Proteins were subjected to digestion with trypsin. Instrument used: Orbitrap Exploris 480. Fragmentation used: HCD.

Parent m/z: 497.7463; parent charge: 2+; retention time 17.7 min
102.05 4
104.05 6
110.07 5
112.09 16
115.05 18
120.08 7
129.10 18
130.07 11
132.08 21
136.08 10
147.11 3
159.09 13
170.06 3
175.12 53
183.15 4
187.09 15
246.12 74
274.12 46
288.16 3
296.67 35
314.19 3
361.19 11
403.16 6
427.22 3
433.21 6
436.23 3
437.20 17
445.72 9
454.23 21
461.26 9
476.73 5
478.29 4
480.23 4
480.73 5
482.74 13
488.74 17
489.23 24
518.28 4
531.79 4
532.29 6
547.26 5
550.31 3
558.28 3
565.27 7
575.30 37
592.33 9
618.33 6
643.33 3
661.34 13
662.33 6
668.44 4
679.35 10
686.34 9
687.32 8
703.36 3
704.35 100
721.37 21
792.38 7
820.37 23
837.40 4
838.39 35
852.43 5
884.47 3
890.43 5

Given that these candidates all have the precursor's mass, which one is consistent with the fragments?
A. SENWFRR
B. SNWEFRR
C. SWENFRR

Candidate C. The number of matched b and y ions is 4 for A, 4 for B and 10 for C.

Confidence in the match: confident
Interpreted peaks: y5-NH3 (704.35); a2 (246.12); y1 (175.12); b2 (274.12); y4-NH3 (575.30); y4++ (296.67); parent-NH3++ (489.23); b6 (820.37); y5 (721.37); y6++ (454.23); parent-H2O++ (488.74); imm R-NH3 (112.09); imm W (159.09); y5++ (361.19); y6-NH3++ (445.72); y3-NH3 (461.26); y4 (592.33); imm F (120.08); a6 (792.38); b3 (403.16); ENFR internal (547.26); y6-NH3 (890.43); y3 (478.29); imm E (102.05); y2-NH3 (314.19); y5-H2O (703.36); y4-NH3++ (288.16)